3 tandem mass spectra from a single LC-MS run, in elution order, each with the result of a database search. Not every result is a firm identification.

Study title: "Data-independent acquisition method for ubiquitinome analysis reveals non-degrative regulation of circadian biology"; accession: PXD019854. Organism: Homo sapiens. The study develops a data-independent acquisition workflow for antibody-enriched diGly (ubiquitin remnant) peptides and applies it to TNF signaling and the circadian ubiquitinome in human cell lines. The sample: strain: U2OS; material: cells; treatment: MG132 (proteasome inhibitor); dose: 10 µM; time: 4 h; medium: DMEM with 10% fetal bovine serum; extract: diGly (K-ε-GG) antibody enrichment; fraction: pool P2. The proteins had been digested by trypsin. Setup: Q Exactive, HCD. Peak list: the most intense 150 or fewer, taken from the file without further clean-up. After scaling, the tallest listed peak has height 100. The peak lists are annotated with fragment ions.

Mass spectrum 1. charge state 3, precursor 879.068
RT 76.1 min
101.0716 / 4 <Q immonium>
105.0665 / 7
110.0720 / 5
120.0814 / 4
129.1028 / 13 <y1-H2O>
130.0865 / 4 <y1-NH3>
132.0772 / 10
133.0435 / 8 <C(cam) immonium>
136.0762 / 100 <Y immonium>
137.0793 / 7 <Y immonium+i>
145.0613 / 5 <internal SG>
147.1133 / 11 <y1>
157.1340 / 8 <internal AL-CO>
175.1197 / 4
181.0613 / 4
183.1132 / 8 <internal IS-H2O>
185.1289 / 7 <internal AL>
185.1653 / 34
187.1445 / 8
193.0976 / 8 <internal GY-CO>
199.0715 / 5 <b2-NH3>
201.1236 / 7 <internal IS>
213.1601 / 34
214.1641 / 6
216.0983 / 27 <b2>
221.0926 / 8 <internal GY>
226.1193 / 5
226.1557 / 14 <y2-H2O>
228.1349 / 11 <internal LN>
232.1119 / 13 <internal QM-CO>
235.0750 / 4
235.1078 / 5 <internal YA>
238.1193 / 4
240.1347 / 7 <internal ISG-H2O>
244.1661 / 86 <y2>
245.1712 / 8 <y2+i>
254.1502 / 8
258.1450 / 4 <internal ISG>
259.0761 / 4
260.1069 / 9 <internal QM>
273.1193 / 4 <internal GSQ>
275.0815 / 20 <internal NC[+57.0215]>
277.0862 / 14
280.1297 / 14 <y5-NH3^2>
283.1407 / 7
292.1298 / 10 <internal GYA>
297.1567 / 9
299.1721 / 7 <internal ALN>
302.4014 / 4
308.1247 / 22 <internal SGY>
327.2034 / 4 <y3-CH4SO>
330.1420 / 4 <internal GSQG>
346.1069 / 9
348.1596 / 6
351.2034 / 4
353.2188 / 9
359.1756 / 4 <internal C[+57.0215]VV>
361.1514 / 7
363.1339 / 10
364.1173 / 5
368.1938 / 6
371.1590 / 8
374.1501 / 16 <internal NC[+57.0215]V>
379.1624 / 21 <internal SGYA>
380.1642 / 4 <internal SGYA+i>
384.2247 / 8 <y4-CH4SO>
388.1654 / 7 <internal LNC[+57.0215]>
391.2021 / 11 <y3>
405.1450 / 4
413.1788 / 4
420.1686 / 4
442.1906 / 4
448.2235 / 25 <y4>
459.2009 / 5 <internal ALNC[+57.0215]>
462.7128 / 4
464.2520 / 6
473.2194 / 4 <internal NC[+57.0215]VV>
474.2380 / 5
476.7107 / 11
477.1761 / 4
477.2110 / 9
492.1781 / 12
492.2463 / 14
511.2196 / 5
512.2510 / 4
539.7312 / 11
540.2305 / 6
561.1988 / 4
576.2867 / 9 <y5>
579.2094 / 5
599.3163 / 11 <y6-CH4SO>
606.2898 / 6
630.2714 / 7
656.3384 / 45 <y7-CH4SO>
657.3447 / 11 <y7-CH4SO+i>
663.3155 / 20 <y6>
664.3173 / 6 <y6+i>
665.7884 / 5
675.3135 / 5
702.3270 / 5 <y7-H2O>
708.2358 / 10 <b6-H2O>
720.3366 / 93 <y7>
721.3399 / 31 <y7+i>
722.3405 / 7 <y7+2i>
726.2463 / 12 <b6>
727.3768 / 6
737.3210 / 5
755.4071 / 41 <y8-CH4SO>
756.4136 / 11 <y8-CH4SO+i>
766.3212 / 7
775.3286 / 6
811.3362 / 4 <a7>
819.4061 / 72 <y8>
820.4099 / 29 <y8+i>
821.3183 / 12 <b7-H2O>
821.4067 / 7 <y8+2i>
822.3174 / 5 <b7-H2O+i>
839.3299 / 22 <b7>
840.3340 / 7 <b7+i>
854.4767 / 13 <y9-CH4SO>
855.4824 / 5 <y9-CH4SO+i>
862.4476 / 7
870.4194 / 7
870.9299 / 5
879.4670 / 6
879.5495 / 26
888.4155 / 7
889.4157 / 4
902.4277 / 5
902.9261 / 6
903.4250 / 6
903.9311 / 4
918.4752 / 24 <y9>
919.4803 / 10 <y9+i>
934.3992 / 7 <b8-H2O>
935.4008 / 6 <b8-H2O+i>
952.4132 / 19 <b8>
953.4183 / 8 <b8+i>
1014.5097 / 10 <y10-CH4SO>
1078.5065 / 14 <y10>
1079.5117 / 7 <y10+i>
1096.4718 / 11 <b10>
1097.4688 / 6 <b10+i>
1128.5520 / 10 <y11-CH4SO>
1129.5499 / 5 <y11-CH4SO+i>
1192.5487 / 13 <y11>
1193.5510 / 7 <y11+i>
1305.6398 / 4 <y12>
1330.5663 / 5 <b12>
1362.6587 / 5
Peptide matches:
- SQMESM[+31.9898]LISGYALNC[+57.0215]VVGSQGM[+15.9949]PK 60%
- SQM[+31.9898]ESMLISGYALNC[+57.0215]VVGSQGM[+15.9949]PK 30%
From protein: T-complex protein 1 subunit alpha (TCP1, P17987)
Organism: Homo sapiens

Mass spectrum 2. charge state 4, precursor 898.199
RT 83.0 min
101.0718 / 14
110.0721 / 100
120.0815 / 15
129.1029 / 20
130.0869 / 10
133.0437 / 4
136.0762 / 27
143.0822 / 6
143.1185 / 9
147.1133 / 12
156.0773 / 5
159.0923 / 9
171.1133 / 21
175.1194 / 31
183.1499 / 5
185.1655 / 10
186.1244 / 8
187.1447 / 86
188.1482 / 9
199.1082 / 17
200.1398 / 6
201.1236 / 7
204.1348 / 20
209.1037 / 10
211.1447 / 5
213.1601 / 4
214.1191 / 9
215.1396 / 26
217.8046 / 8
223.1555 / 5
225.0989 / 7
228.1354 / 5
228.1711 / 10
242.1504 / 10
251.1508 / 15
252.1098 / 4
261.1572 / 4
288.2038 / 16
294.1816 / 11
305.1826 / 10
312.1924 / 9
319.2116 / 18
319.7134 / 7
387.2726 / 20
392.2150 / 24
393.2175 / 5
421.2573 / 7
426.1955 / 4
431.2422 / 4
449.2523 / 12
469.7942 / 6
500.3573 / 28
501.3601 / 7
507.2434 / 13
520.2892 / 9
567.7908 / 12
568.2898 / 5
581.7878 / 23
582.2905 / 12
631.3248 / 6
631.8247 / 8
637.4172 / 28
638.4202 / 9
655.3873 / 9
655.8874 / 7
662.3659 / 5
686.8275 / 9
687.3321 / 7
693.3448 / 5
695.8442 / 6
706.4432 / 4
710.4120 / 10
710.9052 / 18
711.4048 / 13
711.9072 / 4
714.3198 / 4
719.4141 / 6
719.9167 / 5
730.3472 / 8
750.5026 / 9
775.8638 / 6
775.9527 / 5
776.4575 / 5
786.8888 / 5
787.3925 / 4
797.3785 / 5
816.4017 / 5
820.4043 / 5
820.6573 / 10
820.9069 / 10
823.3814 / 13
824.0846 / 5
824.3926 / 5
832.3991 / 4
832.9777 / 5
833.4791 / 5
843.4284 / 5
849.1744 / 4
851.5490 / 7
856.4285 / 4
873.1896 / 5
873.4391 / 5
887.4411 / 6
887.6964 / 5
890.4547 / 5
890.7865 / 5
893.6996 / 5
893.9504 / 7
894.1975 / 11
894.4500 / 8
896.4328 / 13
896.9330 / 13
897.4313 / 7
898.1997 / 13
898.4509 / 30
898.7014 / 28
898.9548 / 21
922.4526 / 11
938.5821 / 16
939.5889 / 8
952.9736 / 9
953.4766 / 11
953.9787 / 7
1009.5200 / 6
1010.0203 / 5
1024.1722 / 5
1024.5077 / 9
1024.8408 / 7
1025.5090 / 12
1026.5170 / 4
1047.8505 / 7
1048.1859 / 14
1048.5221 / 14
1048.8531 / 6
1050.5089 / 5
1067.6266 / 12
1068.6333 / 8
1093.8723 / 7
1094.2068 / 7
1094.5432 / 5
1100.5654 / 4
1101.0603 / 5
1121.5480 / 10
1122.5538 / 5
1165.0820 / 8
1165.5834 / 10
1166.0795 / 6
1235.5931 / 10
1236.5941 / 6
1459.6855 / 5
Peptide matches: unidentified

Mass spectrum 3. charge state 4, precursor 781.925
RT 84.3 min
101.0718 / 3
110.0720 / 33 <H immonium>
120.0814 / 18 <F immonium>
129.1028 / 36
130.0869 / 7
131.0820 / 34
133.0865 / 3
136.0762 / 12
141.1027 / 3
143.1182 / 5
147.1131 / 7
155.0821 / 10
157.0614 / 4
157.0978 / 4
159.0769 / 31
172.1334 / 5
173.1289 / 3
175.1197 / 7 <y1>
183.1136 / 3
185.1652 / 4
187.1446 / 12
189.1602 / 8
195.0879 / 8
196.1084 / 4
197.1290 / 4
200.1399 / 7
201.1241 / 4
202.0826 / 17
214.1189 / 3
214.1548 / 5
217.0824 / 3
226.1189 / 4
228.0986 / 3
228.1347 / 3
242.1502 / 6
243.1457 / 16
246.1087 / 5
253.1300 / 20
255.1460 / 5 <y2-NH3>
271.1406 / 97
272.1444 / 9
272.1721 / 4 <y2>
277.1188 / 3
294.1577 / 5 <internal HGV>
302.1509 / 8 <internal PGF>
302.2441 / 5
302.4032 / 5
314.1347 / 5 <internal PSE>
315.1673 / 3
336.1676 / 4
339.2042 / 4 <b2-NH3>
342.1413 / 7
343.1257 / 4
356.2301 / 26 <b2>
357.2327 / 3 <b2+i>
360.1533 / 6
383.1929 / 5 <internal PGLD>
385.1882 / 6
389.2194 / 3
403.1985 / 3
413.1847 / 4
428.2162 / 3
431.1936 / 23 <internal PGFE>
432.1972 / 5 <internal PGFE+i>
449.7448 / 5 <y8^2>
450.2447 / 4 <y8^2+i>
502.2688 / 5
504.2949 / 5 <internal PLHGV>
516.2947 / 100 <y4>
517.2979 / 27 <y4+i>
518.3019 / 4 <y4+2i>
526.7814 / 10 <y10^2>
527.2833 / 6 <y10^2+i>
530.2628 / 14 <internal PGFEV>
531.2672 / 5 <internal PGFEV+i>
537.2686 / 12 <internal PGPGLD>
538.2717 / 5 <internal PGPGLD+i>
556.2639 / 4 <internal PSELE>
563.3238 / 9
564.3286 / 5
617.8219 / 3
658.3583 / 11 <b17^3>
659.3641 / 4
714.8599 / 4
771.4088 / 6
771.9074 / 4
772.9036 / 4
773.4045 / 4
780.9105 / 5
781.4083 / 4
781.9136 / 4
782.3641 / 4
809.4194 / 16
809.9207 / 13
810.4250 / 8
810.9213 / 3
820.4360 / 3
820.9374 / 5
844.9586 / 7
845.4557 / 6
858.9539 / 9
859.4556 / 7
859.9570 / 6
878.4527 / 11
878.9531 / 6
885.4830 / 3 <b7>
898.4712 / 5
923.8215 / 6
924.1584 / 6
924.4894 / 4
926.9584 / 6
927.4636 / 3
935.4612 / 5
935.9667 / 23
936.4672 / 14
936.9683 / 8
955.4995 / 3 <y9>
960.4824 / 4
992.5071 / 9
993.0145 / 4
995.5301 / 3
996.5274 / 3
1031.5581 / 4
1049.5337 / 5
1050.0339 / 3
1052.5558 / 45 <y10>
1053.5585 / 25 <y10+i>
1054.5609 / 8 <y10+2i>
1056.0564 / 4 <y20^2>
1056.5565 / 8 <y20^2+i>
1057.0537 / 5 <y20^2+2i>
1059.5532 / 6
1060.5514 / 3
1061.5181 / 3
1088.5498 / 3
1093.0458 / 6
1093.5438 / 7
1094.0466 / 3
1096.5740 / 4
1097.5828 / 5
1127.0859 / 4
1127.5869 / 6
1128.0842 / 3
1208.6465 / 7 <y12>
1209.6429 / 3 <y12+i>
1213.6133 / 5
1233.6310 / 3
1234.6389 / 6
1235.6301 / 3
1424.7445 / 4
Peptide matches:
- LK[+114.0429]PGFEVKPSELEPLHGVPGPGLDPFPR isolated at M+1 90%
Intensity explained: 37%
From protein: Atrophin-1 (ATN1, P54259)
Organism: Homo sapiens